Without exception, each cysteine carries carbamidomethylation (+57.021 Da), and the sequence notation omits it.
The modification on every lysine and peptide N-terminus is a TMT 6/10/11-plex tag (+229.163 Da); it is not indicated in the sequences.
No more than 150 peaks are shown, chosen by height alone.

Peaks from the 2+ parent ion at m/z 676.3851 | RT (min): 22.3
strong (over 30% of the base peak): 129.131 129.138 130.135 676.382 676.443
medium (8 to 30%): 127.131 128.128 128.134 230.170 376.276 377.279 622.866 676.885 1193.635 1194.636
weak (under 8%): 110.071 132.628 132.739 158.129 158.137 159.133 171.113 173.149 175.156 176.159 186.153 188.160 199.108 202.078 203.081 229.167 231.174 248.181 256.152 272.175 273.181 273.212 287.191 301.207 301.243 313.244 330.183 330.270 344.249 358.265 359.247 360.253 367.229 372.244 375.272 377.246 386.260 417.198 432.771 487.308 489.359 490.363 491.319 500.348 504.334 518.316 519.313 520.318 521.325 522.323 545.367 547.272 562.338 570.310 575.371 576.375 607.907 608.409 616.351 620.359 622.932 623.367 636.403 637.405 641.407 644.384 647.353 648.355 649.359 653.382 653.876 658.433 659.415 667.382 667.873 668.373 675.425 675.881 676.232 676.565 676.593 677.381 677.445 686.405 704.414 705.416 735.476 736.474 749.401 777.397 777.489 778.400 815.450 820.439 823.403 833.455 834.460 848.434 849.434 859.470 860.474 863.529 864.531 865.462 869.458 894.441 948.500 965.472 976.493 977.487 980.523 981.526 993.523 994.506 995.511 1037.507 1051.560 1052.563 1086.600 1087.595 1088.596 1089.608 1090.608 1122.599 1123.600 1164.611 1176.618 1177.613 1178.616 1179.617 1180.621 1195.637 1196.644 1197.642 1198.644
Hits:
#1 AAFEEAQK (confidence 99%)
PTMs: only the fixed ones
Precursor mass error: +0.5 ppm
Explained intensity: 62%
Backbone bonds with an ion: 7 of 7
Protein match: Anti-sigma K factor RskA C-terminal domain-containing protein (AOB46_00345, A0A0N0IXT8)
Position in protein: 40-47
Order taken from the database: none
Matched peaks:
676.382  precursor^2
129.131  reporter
130.135  reporter
129.138  reporter
376.276  y1
128.134  reporter
230.170  tag ion
127.131  reporter
128.128  reporter
377.279  y1 M+1
777.397  b5
301.207  b1
372.244  b2
1051.560  y7
575.371  y3
648.355  b4
980.523  y6
848.434  b6
704.414  y4
519.313  b3
976.493  b7
504.334  y2
833.455  y5
273.212  a1
358.265  y1-H2O
231.174  tag ion M+1
344.249  a2
667.382  precursor-H2O^2
667.873  precursor-NH3^2
1052.563  y7 M+1
749.401  a5
491.319  a3
620.359  a4
948.500  a7
520.318  b3 M+1
981.526  y6 M+1
778.400  b5 M+1
820.439  a6
649.359  b4 M+1
815.450  y5-H2O
521.325  b3 M+2
849.434  b6 M+1
576.375  y3 M+1
834.460  y5 M+1
668.373  precursor-NH3^2 M+1
487.308  y2-NH3
705.416  y4 M+1
359.247  y1-NH3
686.405  y4-H2O

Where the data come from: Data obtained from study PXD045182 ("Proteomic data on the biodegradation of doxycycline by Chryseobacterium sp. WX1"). Source species: Chryseobacterium sp. P567. Sample details: strain: WX1; material: cells; time: 24 h; medium: doxycycline degradation medium. The enzyme used for digestion was trypsin. Acquired on Orbitrap Exploris 480 with HCD.